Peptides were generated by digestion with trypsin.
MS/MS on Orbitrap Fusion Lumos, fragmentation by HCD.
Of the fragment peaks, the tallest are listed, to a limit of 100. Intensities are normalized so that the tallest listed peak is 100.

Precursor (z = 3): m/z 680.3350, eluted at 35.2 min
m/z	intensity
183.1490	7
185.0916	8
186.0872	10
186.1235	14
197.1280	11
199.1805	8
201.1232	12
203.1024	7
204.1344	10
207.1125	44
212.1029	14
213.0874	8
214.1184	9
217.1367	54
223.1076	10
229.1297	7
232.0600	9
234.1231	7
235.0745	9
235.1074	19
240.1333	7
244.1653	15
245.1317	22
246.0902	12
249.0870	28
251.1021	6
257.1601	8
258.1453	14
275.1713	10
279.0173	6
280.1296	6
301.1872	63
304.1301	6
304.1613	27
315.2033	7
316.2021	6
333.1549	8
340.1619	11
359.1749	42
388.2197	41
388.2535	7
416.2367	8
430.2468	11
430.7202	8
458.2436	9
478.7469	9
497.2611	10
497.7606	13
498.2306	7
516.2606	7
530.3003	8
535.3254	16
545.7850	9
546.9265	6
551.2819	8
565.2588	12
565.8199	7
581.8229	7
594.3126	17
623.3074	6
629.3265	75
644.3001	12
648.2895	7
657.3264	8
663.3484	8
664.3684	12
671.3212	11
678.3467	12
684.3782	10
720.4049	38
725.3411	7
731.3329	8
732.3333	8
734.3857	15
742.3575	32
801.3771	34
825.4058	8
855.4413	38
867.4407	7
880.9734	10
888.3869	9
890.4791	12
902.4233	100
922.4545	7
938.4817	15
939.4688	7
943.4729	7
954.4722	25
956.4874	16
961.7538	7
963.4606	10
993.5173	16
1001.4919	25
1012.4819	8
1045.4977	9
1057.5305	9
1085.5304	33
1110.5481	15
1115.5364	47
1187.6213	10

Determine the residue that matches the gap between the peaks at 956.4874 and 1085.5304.
Subtraction gives 129.0430, which matches the residue mass of glutamate (E) (129.0426).

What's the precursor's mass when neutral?
2037.983 Da, from (m/z − 1.00728) × 3.

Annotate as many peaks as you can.
275.17 [y2 +QK] | 388.25 [y3 +L] | 535.33 [y4 +F] | 720.40 [y6 +GQ] | 867.44 [y7 +M(+15.99)] | 954.47 [y8 +S] | 963.46 [y16(2+)] | 245.13 [b2 +LM] | 516.26 [b4 +DR] | 742.36 [b6 +PE] | 855.44 [b7 +L] | 956.49 [b8 +T] | 478.75 [b8(2+)] | 1085.53 [b9 +E] | 257.16 [y2-H2O] | 258.15 [y2-NH3] | 890.48 [y8-CH4SO] | 938.48 [b8-H2O] | 939.47 [b8-NH3] | 217.14 [a2] | 1057.53 [a9] | 333.15 [int GQF] | 498.23 [int DRPE]

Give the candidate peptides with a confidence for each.
- LMDRPELTESM(+15.99)GQFLQK, 99%

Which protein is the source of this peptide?
Squalene synthase (CTHT_0047830, G0SAU6, Chaetomium thermophilum), residues 207 to 223.

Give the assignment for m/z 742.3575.
The signal at m/z 742.3575 is annotated b6: the first 6 residues (LMDRPE), charge 1+.

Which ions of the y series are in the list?
y2, y3, y4, y6, y7, y8 and y16.

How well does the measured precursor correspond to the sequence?
That is an error of -1.6 ppm, since the calculated m/z is 680.3361.